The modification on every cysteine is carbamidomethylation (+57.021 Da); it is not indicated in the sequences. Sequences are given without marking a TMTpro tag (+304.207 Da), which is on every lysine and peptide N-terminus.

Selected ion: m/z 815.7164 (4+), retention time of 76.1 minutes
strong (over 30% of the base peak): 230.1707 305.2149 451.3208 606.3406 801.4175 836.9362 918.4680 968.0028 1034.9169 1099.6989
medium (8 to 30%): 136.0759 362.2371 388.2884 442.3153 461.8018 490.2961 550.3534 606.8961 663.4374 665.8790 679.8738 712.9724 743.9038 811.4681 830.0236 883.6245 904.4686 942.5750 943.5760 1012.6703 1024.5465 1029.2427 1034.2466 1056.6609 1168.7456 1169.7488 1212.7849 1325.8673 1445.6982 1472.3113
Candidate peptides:
1. GQKCEFQDAYVLLSEKK, probability 99%
Modified residues: only the fixed ones; Calculated monoisotopic mass: 3258.8429 Da; Mass error: -2.0 ppm; Explained intensity: 72%; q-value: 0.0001; From protein: 60 kDa heat shock protein, mitochondrial (Hspd1, P63038); Protein's organism: Mus musculus; Observed mass: 3258.836 Da; Order taken from the database: C4-E5
Fragment annotation: [(836.9362, "b_9^2"), (801.4175, "b_8^2"), (918.4680, "b_10^2"), (968.0028, "b_11^2"), (451.3208, "y_1"), (606.3406, "b_5^2"), (1099.6989, "y_4"), (305.2149, "tag ion"), (663.4374, "y_6^2"), (743.9038, "b_7^2"), (679.8738, "b_6^2"), (550.3534, "y_4^2"), (1024.5465, "b_12^2"), (1212.7849, "y_5"), (606.8961, "y_5^2"), (883.6245, "y_2"), (136.0759, "Y immonium"), (830.0236, "y_9^2"), (1325.8673, "y_6"), (712.9724, "y_7^2"), (442.3153, "y_2^2"), (461.8018, "b_3^2"), (362.2371, "b_1"), (1012.6703, "y_3"), (811.4681, "precursor-NH3^4"), (490.2961, "b_2")]

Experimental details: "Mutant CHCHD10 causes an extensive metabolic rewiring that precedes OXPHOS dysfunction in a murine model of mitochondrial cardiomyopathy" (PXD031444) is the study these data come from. Organism of origin: Mus musculus. Experimental condition: material: heart. Digest: trypsin. Fragmentation by HCD; spectra measured on Orbitrap Fusion Lumos.